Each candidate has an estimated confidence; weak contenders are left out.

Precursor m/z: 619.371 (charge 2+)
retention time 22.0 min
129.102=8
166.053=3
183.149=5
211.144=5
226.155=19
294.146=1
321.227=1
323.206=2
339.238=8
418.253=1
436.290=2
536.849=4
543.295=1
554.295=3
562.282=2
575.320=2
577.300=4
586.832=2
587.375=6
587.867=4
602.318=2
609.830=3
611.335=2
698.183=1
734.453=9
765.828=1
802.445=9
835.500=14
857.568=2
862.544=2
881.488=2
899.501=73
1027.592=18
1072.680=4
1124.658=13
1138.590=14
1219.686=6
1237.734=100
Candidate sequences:
  LPKPPKPVSKM(+15.99) - 0.99
Mods: oxidation on M11
Theoretical neutral mass: 1236.7264 Da
Share of listed intensity explained: 80%
Bond coverage: 8 of 10
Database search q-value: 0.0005
Organism: Homo sapiens
Precursor neutral mass: 1236.727 Da
Order not fixed by the main ion series: P5-K6, P7-V8
Peaks accounted for:
m/z 166.053: y1
m/z 183.149: a2
m/z 211.144: b2
m/z 226.155: internal PK
m/z 294.146: y2
m/z 321.227: b3-H2O
m/z 323.206: internal PKP
m/z 339.238: b3
m/z 436.290: b4
m/z 536.849: b10(2+)
m/z 577.300: y5
m/z 802.445: y7
m/z 835.500: y8-CH4SO
m/z 857.568: b8
m/z 881.488: y8-H2O
m/z 899.501: y8
m/z 1027.592: y9
m/z 1072.680: b10
m/z 1124.658: y10
m/z 1237.734: precursor

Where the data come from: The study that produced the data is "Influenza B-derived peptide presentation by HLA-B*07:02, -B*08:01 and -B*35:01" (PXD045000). Species sampled: Homo sapiens. Sample conditions: strain: C1R.B*07:02; material: B-lymphoblastoid cells; genotype: transfected with HLA-B*07:02; treatment: uninfected; extract: HLA class I peptides immunopurified with W6/32 antibody; fraction: pool 3. Which protease was used? None; the peptides were measured undigested. Data acquired on Q Exactive.